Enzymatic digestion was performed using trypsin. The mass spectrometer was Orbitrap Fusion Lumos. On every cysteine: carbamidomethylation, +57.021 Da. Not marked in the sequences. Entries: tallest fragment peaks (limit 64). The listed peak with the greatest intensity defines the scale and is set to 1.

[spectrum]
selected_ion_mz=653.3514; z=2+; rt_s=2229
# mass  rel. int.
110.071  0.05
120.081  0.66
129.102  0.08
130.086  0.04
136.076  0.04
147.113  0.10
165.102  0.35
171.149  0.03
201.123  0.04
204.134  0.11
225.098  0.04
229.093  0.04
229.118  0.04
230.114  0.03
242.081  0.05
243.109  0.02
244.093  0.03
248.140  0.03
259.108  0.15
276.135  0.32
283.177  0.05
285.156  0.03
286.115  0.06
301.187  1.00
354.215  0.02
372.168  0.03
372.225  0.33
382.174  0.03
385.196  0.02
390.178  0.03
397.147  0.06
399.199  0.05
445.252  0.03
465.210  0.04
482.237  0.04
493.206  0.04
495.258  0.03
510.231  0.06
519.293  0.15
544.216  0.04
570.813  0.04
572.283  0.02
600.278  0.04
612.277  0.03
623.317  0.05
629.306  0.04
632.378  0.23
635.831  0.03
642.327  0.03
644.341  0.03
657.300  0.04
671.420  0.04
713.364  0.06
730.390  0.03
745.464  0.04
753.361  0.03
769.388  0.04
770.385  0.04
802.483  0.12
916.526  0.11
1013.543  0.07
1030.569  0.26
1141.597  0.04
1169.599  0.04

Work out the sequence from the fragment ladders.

Precursor neutral mass is 1304.688 Da (m/z 653.3514, charge state 2+).

Start at 19.018 (water plus a proton) and follow the y series from the C-terminus:
y1 147.113: +128.095 = K
y2 204.134: +57.021 = G
y3 301.187: +97.053 = P
y4 372.225: +71.038 = A
y5 519.293: +147.068 = F
y6 632.378: +113.085 = L/I
y7 745.464: +113.086 = L/I
y8 802.483: +57.019 = G
y9 916.526: +114.043 = N
y10 1030.569: +114.043 = N
Subtracting the last y ion from MH+: 275.13 = a gap (could be F + Q, or K + M(+15.99), in either order)

Beginning at a proton (1.007), read the b ions from the N-terminus:
b2 276.135: +275.128 = a gap (could be F + Q, or K + M(+15.99), in either order)
b3 390.178: +114.043 = N

What the steps support is [gap 275.128]NNGLLFAPGK; they leave the rest open. L = Leu or Ile.

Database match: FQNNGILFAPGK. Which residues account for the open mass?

FQ weighs 275.127, for the gap of 275.128.
The whole peptide comes to 1304.688 Da, against 1304.688 measured.

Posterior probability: 0.99
Annotation: immonium F = 120.081, y1-H2O = 129.102, y1-NH3 = 130.086, y1 = 147.113, y2 = 204.134, int. NN = 229.093, int. QN = 243.109, a2 = 248.140, b2-NH3 = 259.108, b2 = 276.135, y3-H2O = 283.177, int. NGI = 285.156, int. NNG = 286.115, y3 = 301.187, y4-H2O = 354.215, b3-H2O = 372.168, y4 = 372.225, b3 = 390.178, int. NNGI = 399.199, y5 = 519.293, b5-NH3 = 544.216, y6 = 632.378, p-H2O(2+) = 644.341, b6-NH3 = 657.300, y7 = 745.464, b7-NH3 = 770.385, y8 = 802.483, y9 = 916.526, y10-NH3 = 1013.543, y10 = 1030.569